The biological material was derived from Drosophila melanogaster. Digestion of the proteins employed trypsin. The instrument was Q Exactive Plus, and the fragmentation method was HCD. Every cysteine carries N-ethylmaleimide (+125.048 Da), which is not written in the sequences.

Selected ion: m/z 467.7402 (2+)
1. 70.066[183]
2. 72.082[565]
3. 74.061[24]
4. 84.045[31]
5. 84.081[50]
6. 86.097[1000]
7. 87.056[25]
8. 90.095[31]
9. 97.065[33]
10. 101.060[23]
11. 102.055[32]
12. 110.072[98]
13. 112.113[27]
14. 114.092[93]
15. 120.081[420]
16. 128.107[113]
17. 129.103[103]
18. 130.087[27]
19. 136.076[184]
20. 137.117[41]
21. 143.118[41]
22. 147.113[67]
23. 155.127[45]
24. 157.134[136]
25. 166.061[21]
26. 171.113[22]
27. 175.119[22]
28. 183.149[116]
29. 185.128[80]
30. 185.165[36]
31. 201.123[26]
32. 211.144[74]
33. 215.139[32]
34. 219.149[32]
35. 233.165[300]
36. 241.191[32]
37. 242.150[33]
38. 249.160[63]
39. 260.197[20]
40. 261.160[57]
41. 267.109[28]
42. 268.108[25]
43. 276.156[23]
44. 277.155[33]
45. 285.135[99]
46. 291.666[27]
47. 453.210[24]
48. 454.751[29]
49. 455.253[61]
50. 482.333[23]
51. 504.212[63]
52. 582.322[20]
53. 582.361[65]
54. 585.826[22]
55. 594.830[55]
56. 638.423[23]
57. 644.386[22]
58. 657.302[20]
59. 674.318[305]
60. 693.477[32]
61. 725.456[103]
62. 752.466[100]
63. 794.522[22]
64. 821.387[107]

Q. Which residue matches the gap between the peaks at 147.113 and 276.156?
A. The spacing of 129.043 matches glutamate (E), whose residue mass is 129.043.

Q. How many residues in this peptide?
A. Length: 7 residues.

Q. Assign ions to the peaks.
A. y1 +K at 147.113 | y2 +E at 276.156 | y3 +C at 504.212 | y5 +GI at 674.318 | y6 +F at 821.387 | b2 +LF at 261.160 | y1-18 at 129.103 | y1-17 at 130.087 | a2 at 233.165 | internal GI-28 at 143.118 | internal GI at 171.113 | imm(E-18) at 84.045 | imm(K-17) at 84.081 | imm(L/I) at 86.097 | imm(E) at 102.055 | imm(F) at 120.081

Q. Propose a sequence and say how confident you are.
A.
* LFGICEK: 0.99